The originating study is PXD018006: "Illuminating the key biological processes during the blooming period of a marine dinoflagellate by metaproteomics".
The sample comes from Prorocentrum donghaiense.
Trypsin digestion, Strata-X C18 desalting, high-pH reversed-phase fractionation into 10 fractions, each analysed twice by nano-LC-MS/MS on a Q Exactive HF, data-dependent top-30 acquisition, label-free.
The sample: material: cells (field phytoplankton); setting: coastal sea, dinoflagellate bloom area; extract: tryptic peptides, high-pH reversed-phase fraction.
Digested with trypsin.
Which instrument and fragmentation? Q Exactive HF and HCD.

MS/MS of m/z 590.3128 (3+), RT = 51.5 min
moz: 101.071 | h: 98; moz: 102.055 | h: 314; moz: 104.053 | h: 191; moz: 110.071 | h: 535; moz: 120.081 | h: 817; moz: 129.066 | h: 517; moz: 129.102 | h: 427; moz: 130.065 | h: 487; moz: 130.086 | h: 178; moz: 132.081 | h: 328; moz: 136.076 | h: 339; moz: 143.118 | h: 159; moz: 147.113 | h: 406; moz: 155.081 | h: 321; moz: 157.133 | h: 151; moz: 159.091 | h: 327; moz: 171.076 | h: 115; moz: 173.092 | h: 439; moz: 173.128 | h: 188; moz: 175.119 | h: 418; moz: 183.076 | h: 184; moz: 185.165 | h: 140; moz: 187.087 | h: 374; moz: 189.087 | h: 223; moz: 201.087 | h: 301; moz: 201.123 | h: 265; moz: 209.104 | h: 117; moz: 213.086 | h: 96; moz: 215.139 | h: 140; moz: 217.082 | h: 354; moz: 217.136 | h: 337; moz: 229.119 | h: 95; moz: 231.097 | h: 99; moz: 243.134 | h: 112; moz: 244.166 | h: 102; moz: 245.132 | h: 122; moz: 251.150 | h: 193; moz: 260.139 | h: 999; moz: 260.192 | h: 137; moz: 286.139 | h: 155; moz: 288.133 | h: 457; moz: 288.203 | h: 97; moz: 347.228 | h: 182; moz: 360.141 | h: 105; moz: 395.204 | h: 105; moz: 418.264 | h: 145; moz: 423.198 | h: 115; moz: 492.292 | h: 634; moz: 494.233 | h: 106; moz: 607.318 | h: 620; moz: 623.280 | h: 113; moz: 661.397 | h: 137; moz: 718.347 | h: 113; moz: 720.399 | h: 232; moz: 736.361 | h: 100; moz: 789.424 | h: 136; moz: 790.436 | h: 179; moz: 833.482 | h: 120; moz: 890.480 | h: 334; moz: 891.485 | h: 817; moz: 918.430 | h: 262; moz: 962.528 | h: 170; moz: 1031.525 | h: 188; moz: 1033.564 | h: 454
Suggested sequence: EALGDLHAELLDGFLR - confident, 99%
PTMs: none | Elemental formula: C79H125N21O25 | Precursor mass error: +0.6 ppm | Intensity explained: 35% | Cleavages seen: 9 of 15 | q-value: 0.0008 | Neutral mass: 1767.917 Da | Order not shown by the fragments: E1-A2, L3-H7, G13-F14
Ion assignments: imm F = 120.081 | y4 = 492.292 | y5 = 607.318 | imm H = 110.071 | y9 = 1033.564 | a2 = 173.092 | y1 = 175.119 | a1 = 102.055 | b2 = 201.087 | b9-H2O = 918.430 | y6 = 720.399 | b2-H2O = 183.076 | y8 = 962.528 | int(LGD) = 286.139 | y7 = 833.482 | int(GDLH) = 423.198 | b7-H2O = 718.347 | b7 = 736.361 | y2 = 288.203